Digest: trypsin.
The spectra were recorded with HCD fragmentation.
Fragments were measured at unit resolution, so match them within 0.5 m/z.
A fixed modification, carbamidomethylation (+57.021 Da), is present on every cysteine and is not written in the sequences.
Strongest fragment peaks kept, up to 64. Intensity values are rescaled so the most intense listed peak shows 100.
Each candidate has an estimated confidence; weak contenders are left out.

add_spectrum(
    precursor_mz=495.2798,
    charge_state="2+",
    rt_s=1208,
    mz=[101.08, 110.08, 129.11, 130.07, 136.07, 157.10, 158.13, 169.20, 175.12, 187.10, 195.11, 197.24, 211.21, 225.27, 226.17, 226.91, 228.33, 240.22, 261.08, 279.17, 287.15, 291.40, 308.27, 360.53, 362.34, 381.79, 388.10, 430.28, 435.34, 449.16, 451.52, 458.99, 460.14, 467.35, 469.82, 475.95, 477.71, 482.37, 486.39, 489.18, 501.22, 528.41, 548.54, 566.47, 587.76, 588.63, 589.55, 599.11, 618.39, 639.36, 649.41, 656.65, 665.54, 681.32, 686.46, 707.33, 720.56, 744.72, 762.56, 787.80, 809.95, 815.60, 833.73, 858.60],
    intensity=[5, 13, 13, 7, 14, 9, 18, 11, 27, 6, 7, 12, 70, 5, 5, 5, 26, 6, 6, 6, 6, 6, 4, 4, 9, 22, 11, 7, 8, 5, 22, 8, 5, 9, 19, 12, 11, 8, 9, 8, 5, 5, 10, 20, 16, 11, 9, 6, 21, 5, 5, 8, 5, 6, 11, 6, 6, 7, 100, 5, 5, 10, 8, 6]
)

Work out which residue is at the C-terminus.
R = arginine.

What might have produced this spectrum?
ARPVYVER, 99%

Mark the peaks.
136.07 is Y immonium, 158.13 is y1-NH3, 175.12 is y1, 211.21 is b2-NH3, 228.33 is b2, 308.27 is b3-NH3, 381.79 is y6 2+, 486.39 is precursor-H2O 2+, 566.47 is y4, 665.54 is y5, 686.46 is b6, 762.56 is y6, 815.60 is b7

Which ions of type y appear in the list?
y1, y4, y5 and y6.

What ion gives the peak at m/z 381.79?
The signal at m/z 381.79 corresponds to y6 2+, namely the last 6 residues (PVYVER), charge 2+.

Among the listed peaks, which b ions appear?
b2, b6 and b7.